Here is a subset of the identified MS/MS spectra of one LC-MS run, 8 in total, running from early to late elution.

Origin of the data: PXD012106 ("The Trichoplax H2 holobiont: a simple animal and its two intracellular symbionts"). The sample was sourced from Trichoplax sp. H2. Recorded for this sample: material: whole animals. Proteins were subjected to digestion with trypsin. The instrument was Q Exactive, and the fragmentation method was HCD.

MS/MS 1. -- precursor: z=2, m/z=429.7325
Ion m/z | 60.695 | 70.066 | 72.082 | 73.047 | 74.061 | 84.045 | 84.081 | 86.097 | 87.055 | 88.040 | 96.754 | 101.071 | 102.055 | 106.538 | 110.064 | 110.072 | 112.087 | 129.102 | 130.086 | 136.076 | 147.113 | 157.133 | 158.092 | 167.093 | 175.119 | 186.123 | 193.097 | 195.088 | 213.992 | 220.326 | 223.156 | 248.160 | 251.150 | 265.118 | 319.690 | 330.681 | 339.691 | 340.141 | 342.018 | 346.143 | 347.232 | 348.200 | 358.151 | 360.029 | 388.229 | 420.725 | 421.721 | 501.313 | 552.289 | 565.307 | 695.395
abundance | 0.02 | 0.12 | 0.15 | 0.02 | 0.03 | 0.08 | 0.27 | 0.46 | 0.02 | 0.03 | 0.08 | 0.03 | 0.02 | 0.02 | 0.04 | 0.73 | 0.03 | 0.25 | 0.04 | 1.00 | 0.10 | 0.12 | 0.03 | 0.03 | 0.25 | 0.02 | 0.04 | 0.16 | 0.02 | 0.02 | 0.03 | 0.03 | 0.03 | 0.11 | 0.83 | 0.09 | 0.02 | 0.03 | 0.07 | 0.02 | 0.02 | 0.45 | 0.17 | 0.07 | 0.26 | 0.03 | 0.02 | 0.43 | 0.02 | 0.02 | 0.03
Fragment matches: {"y1": 175.119, "y3": 388.229, "y4": 501.313, "y5^2+": 319.690, "y6": 695.395, "y6^2+": 348.200, "b3": 358.151, "y1-17": 158.092, "y6-17^2+": 339.691, "b3-18": 340.141, "a2": 193.097, "parent-18^2+": 420.725, "internal GH-28": 167.093, "internal GH": 195.088, "internal HL-28": 223.156, "internal HL": 251.150, "imm(V)": 72.082, "imm(L/I)": 86.097, "imm(N)": 87.055, "imm(H)": 110.072, "imm(R-17)": 112.087, "imm(Y)": 136.076}
Best candidate: YGHLNVR (98%)
Monoisotopic mass: 857.4508 Da
Measured neutral mass: 857.450 Da

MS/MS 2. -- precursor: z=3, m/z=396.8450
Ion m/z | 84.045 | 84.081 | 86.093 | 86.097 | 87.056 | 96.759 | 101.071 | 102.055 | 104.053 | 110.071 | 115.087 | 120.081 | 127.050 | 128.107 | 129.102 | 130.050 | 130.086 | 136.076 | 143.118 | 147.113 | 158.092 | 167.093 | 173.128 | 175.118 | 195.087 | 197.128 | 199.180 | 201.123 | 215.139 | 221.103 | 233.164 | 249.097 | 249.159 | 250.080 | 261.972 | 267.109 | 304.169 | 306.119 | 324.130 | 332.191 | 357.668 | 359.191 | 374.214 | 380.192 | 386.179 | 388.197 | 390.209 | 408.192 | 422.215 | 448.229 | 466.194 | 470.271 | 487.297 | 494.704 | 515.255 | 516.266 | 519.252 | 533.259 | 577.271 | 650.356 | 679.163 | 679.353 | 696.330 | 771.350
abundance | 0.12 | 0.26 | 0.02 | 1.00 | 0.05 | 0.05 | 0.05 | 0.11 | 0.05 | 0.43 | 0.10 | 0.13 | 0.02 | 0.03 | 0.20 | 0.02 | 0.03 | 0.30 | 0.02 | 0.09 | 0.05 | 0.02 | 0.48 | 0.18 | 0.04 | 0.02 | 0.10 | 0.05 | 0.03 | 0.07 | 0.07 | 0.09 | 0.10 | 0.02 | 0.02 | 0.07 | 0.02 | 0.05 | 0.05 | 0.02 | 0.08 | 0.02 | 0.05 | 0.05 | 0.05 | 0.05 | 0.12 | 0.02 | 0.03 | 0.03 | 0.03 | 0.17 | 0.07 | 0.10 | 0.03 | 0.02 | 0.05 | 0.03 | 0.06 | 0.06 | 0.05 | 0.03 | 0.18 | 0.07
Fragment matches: {"y1": 175.118, "y3": 448.229, "y4": 577.271, "y5^2+": 357.668, "y6": 771.350, "y6^2+": 386.179, "y7^2+": 466.194, "y8^2+": 494.704, "b2": 201.123, "y1-17": 158.092, "a2": 173.128, "internal GH-28": 167.093, "internal GH": 195.087, "internal HE-18": 249.097, "internal HE": 267.109, "internal GHE-18": 306.119, "internal GHE": 324.130, "imm(E-18)": 84.045, "imm(L/I)": 86.097, "imm(E)": 102.055, "imm(H)": 110.071}
Best candidate: SLGC[Carbamidomethyl]GHESWR (99%)
Monoisotopic mass: 1187.5142 Da
Measured neutral mass: 1187.513 Da

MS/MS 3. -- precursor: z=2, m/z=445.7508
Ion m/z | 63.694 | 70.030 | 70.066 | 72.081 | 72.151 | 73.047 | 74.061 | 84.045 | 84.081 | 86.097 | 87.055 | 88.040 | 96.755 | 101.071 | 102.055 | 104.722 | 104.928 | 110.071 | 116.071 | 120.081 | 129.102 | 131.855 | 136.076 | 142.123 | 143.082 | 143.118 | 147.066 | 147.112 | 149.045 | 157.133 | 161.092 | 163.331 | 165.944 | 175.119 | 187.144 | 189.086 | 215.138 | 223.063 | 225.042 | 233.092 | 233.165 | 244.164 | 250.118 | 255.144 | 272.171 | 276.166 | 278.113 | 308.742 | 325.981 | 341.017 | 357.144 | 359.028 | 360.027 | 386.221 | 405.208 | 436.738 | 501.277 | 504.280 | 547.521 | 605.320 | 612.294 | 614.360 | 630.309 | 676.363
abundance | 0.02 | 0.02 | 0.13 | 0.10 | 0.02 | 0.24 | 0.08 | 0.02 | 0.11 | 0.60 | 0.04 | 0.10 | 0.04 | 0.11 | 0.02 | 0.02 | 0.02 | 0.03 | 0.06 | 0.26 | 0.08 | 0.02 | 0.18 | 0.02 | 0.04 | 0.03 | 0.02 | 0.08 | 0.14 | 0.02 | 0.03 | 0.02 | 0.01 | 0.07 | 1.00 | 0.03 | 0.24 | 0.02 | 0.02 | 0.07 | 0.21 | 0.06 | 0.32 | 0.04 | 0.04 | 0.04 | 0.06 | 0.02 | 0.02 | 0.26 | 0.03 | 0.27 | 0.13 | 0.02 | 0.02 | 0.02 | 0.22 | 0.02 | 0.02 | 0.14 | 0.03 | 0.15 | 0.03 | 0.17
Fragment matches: {"y1": 175.119, "y2": 276.166, "y3": 405.208, "y4": 504.280, "y5": 605.320, "y6": 676.363, "b2": 215.138, "y7-18^2+": 386.221, "a1": 74.061, "a2": 187.144, "parent-18^2+": 436.738, "imm(V)": 72.081, "imm(E-18)": 84.045, "imm(L/I)": 86.097, "imm(E)": 102.055}
Best candidate: TLATVETR (99%)
Monoisotopic mass: 889.4869 Da
Measured neutral mass: 889.487 Da

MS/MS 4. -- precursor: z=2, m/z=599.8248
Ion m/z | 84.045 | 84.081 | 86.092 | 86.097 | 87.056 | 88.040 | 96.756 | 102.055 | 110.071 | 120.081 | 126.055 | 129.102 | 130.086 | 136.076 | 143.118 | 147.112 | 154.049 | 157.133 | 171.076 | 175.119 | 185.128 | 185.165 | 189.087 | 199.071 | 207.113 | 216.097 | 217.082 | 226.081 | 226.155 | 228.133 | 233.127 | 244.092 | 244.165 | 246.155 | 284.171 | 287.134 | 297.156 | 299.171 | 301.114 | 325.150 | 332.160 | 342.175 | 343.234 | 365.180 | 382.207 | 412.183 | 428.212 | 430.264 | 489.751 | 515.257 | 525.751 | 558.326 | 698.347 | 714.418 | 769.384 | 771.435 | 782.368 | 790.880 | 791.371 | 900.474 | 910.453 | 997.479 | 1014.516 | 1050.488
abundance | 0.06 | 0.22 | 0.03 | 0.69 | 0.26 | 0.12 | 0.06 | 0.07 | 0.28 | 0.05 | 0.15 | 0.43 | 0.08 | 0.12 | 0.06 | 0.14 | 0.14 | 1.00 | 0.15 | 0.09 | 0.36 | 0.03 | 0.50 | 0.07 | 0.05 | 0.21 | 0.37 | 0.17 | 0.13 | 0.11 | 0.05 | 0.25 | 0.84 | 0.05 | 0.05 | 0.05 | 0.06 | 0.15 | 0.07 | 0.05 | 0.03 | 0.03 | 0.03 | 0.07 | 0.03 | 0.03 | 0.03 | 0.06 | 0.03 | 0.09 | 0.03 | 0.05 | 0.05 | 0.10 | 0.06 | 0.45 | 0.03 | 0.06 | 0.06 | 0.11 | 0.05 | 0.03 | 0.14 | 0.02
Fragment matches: {"y1": 147.112, "y2": 244.165, "y3": 343.234, "y4": 430.264, "y5": 558.326, "y7": 714.418, "y8": 771.435, "y9": 900.474, "y10": 1014.516, "b2": 185.128, "b3": 299.171, "b4": 428.212, "b8": 769.384, "y1-18": 129.102, "y1-17": 130.086, "y2-18": 226.155, "y10-17": 997.479, "a2": 157.133, "internal QS": 216.097, "internal NE-18": 226.081, "internal LN": 228.133, "internal NE": 244.092, "internal NEG": 301.114, "internal GGVQ": 342.175, "imm(E-18)": 84.045, "imm(K-17)": 84.081, "imm(L/I)": 86.097, "imm(N)": 87.056, "imm(E)": 102.055}
Best candidate: ALNEGGVQSVPK (99%)
Monoisotopic mass: 1197.6354 Da
Measured neutral mass: 1197.635 Da

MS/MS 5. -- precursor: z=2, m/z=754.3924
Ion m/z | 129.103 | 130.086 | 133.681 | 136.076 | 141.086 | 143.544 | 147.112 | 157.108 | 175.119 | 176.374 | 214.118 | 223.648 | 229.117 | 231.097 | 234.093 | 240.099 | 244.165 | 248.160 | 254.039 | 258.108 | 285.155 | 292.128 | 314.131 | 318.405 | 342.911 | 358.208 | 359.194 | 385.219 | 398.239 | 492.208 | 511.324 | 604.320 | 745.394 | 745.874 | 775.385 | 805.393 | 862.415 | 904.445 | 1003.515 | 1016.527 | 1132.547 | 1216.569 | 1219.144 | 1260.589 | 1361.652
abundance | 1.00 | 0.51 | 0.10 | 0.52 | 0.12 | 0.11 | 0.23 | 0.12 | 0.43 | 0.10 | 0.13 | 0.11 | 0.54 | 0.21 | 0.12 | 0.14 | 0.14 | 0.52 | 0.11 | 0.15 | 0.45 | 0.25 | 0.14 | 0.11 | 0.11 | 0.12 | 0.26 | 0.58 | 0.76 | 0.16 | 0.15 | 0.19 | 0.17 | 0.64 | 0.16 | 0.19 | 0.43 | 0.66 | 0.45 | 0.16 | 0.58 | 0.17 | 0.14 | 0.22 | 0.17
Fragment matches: {"y1": 147.112, "y2": 248.160, "y5": 604.320, "b3": 385.219, "b7": 904.445, "b8": 1003.515, "b9": 1132.547, "b10": 1260.589, "b11": 1361.652, "y1-18": 129.103, "y1-17": 130.086, "y3-18": 358.208, "y3-17": 359.194, "parent-18^2+": 745.394, "parent-17^2+": 745.874, "internal LD": 229.117, "internal EQ-18": 240.099, "internal EQ": 258.108, "internal YQ": 292.128, "imm(Y)": 136.076}
Best candidate: RLDYQVEVEQTK (99%)
Monoisotopic mass: 1506.7678 Da
Measured neutral mass: 1506.770 Da

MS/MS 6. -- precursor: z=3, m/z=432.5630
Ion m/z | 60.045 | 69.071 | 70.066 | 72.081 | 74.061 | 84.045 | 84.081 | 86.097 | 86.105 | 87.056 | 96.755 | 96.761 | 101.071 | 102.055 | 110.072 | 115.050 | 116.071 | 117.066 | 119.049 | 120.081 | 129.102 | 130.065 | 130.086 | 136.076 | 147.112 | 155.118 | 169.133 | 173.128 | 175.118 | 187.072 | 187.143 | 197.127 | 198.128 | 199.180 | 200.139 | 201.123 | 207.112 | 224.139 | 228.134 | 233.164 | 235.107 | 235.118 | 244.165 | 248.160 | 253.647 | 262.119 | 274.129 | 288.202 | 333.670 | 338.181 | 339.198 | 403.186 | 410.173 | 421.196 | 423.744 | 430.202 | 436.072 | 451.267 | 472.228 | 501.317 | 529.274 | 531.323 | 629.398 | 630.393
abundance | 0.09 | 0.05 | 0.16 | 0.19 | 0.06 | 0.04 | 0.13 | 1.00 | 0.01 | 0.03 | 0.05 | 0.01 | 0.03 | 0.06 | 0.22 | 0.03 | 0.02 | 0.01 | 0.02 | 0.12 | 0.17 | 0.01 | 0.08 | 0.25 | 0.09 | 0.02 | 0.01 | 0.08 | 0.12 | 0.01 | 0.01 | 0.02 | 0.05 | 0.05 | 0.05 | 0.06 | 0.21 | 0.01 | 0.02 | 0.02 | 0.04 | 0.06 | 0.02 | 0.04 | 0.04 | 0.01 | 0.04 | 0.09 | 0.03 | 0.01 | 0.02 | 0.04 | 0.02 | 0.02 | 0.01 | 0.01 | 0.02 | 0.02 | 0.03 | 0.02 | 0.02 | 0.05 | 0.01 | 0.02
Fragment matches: {"y1": 147.112, "y1^2+": 74.061, "y2": 248.160, "y7^2+": 338.181, "b2": 235.118, "b3": 421.196, "y1-18": 129.102, "y1-17": 130.086, "y2-17^2+": 116.071, "b3-18": 403.186, "internal GG-28": 87.056, "internal GG": 115.050, "internal IS-28": 173.128, "internal GE": 187.072, "internal IS": 201.123, "imm(S)": 60.045, "imm(P)": 70.066, "imm(E-18)": 84.045, "imm(K-17)": 84.081, "imm(L/I)": 86.097, "imm(E)": 102.055, "imm(H)": 110.072}
Best candidate: HPWISGGEALTK (90%)
Monoisotopic mass: 1294.6670 Da
Measured neutral mass: 1294.667 Da

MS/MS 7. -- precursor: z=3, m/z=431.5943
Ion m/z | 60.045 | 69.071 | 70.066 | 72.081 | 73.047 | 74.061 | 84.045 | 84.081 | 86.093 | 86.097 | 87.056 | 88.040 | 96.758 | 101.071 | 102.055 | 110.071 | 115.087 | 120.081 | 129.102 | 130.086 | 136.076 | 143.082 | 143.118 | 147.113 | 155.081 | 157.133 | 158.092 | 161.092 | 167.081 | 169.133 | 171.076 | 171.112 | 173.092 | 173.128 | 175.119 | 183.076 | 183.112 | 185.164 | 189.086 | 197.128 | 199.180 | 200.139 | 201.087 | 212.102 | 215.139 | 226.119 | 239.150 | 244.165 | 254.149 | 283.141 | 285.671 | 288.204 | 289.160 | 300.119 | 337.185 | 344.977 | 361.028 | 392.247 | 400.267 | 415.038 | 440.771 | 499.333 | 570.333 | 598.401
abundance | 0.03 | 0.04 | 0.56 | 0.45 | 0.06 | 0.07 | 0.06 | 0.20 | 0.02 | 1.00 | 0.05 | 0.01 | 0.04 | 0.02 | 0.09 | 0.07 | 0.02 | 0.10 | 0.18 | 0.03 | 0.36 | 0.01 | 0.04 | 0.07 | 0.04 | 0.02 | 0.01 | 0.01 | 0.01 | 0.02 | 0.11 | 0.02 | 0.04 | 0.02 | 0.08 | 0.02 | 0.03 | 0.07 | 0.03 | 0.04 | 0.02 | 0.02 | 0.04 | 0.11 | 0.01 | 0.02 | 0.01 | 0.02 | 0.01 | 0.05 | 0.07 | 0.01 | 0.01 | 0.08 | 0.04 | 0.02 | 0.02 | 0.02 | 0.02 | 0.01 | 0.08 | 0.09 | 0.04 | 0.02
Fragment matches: {"y1": 147.113, "y1^2+": 74.061, "y2": 244.165, "y3": 400.267, "y4": 499.333, "y5": 598.401, "y7^2+": 392.247, "y8^2+": 440.771, "b2": 201.087, "y1-18": 129.102, "y1-17": 130.086, "b2-18": 183.076, "a1": 102.055, "a2": 173.092, "internal AV-28": 143.118, "internal AV": 171.112, "internal PN": 212.102, "internal PNA": 283.141, "imm(P)": 70.066, "imm(V)": 72.081, "imm(E-18)": 84.045, "imm(K-17)": 84.081, "imm(L/I)": 86.097, "imm(N)": 87.056}
Best candidate: EAVIPNAVVRPK (99%)
Monoisotopic mass: 1291.7612 Da
Measured neutral mass: 1291.761 Da

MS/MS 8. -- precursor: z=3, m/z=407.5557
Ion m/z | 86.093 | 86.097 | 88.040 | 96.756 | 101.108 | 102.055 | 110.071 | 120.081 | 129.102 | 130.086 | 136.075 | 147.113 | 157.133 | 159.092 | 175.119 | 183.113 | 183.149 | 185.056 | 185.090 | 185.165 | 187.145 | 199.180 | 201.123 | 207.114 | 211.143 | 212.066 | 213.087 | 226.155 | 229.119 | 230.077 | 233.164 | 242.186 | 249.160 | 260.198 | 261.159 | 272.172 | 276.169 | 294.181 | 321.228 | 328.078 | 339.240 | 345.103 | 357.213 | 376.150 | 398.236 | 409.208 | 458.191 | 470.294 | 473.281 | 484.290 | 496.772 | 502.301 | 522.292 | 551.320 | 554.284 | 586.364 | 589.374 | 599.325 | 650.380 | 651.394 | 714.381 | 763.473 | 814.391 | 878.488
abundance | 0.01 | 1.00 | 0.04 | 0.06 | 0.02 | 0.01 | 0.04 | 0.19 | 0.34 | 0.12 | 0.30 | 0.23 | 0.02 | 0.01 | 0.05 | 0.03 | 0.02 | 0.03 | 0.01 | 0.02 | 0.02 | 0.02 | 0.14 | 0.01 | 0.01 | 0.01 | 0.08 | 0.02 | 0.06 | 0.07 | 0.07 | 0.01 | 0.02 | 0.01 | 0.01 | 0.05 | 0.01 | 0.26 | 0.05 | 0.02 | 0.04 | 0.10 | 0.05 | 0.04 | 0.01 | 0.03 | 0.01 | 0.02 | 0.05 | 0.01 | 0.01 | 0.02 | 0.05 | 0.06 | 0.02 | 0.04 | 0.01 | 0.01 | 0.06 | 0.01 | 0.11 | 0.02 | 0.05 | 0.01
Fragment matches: {"y1": 147.113, "y2": 294.181, "y3": 409.208, "y4": 522.292, "y5": 650.380, "y6": 763.473, "y7": 878.488, "y8^2+": 496.772, "y9^2+": 554.284, "b2": 229.119, "b4": 458.191, "y1-18": 129.102, "y1-17": 130.086, "y2-18": 276.169, "a2": 201.123, "internal DN": 230.077, "internal IK": 242.186, "internal DND": 345.103, "internal DIK": 357.213, "internal DIKL": 470.294, "imm(L/I)": 86.097, "imm(D)": 88.040, "imm(K)": 101.108, "imm(F)": 120.081}
Best candidate: IDNDIKLDFK (99%)
Monoisotopic mass: 1219.6449 Da
Measured neutral mass: 1219.645 Da